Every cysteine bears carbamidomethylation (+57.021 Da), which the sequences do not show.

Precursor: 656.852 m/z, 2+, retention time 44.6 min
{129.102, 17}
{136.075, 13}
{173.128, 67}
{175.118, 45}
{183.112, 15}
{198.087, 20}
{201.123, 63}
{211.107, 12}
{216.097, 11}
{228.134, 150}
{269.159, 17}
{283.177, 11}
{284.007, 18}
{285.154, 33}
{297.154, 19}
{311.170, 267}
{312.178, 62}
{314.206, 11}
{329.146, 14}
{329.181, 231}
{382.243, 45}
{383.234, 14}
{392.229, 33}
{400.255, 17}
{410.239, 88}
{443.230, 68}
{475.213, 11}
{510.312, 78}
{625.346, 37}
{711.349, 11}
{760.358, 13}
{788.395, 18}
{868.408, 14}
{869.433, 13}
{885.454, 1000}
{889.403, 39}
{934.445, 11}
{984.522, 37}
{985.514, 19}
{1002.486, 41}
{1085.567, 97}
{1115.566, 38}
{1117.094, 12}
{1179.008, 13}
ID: INTVPYDVVHR 99%
Molecular formula: C59H93N17O17
Calculated monoisotopic mass: 1311.6935 Da
Share of listed intensity explained: 84%
Bonds covered: 8 of 10
Species: Homo sapiens
Observed mass: 1311.689 Da
Order taken from the database: I1-N2
Fragment annotation:
m/z 136.08: immonium Y
m/z 173.13: internal TV-CO
m/z 175.12: y1
m/z 183.11: internal TV-H2O
m/z 198.09: internal NT-H2O
m/z 201.12: internal TV
m/z 211.11: b2-NH3
m/z 216.10: internal NT
m/z 228.13: b2
m/z 311.17: b3-H2O
m/z 312.18: y2
m/z 329.18: b3
m/z 410.24: b4-H2O
m/z 443.23: y7(2+)
m/z 475.21: internal VPYD
m/z 510.31: y4
m/z 625.35: y5
m/z 788.40: y6
m/z 885.45: y7
m/z 984.52: y8
m/z 1085.57: y9

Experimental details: The sample originates from Homo sapiens. Precursors were fragmented using HCD.